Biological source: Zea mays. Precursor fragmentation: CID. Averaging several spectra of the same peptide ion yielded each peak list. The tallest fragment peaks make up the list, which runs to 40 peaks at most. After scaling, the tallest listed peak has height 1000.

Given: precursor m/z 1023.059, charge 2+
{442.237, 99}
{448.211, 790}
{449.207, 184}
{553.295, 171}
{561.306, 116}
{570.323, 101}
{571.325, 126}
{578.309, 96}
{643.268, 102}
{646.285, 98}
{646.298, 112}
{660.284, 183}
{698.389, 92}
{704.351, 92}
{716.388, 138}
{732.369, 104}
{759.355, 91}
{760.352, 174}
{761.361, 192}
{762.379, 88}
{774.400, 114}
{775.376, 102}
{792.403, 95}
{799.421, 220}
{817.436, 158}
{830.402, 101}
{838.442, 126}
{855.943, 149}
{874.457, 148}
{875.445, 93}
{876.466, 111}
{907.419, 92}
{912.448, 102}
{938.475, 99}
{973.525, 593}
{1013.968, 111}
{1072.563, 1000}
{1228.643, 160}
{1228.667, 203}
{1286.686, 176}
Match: VLLQDFTGVPAIVDLASMR
Match probability: 60%
Peak labels: 716.388 [b6], 799.421 [b7-H2O], 817.436 [b7], 874.457 [b8], 875.445 [b8 isotope], 973.525 [b9], 1072.563 [y10], 1228.667 [y12]